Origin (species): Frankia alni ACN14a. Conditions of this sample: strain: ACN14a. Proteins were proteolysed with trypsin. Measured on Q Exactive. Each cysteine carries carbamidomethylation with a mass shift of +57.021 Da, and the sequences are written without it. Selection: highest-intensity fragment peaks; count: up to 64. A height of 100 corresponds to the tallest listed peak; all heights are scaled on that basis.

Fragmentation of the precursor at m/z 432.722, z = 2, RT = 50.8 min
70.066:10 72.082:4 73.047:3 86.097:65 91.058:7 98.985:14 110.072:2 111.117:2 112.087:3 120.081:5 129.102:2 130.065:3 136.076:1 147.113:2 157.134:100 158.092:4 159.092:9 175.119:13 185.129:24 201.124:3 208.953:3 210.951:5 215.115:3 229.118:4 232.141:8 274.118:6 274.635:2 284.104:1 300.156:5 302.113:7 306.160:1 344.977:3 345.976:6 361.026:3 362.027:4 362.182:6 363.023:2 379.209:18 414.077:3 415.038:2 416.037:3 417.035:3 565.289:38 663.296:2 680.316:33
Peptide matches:
#1 ALDWFGR 0.99
PTMs: none
Explained intensity: 79%
Protein: Oxygenase subunit protein (FRAAL1810, Q0RPR9)
Stretches of unproven order: A1-L2
What each peak is:
  86.097 immonium L/I
  112.087 immonium R-NH3
  120.081 immonium F
  157.134 a_2
  158.092 y_1-NH3
  159.092 immonium W
  175.119 y_1
  185.129 b_2
  201.124 int. LD-CO
  215.115 y_2-NH3
  229.118 int. LD
  232.141 y_2
  274.118 int. DW-CO
  274.635 y_4-NH3++
  300.156 b_3
  302.113 int. DW
  362.182 y_3-NH3
  379.209 y_3
  565.289 y_4
  680.316 y_5